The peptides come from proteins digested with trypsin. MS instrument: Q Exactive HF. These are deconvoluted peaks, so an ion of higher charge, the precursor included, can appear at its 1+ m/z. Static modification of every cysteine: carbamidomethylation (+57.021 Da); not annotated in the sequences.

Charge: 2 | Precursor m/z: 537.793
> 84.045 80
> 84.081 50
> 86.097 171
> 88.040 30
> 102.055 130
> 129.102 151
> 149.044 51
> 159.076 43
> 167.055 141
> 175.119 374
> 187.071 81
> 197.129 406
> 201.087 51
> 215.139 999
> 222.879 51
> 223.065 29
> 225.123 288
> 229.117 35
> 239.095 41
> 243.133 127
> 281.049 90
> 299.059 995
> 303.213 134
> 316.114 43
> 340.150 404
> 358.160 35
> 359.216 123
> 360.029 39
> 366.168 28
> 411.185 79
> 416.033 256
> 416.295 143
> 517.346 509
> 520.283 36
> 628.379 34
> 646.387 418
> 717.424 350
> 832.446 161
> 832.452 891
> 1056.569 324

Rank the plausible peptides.
ELDAETLKR
Confidence: 99%

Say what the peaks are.
y1 = 175.119 | y2 = 303.213 | y3 = 416.295 | y4 = 517.346 | y5 = 646.387 | y6 = 717.424 | y6++ = 359.216 | y7 = 832.452 | b2 = 243.133 | b3 = 358.160 | y5-H2O = 628.379 | b2-H2O = 225.123 | b3-H2O = 340.150 | b4-H2O = 411.185 | a1 = 102.055 | a2 = 215.139 | internal DA-CO = 159.076 | internal DA = 187.071 | internal AE = 201.087 | internal LD = 229.117 | internal DAE = 316.114 | imm(E-H2O) = 84.045 | imm(K-NH3) = 84.081 | imm(L/I) = 86.097 | imm(D) = 88.040

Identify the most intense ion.
m/z 215.139 = a2; the first 2 residues (EL), charge 1+, minus CO.

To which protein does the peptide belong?
Large ribosomal subunit protein uL18 C-terminal eukaryotes domain-containing protein (BJF96_g1515, A0AA45AQQ0), residues 192 to 200; number of other genes with the same peptide: 1.

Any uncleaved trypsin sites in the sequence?
1, on the C-terminal side of K8.

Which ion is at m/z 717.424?
The peak at m/z 717.424 is y6: the last 6 residues (AETLKR), charge 1+.